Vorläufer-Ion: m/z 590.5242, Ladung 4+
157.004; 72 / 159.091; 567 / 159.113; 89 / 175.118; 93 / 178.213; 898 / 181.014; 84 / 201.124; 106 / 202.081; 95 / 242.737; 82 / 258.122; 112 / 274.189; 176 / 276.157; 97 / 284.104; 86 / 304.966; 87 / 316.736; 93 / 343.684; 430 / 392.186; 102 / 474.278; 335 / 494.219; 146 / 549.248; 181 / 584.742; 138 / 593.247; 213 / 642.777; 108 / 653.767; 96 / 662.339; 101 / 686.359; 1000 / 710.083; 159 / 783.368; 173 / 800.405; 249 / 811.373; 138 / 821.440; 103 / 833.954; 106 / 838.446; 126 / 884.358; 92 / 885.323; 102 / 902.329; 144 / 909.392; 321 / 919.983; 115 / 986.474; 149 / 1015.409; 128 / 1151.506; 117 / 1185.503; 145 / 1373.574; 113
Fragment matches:
  686.36 y5
  159.09 W immonium
  343.68 y5++
  474.28 y3
  800.41 y6
  593.25 b11-H2O++
  783.37 y6-NH3
  986.47 y7
  1185.50 b11-H2O
  902.33 b8
  1015.41 b9
  1373.57 b13
  258.12 internal AW
  642.78 b12-H2O++
  201.12 internal SL
  392.19 y6-NH3++
  175.12 y1
Match: MSQSHEDSLTSVAWNPDGK[+114.0429]R 0.90
Modifications: a diglycine remnant of ubiquitin on K19
Chemical formula: C97H151N31O36S
Precursor mass error: +0.8 ppm
Matched intensity: 52%
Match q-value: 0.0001
Source protein: WD repeat-containing protein 26 (WDR26, Q9H7D7)
Location: 441-460
Organism: Homo sapiens

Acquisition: Sample source (organism): Homo sapiens. Proteins were cut into peptides with trypsin. The measurements used Orbitrap Fusion Lumos as the mass spectrometer and HCD for fragmentation.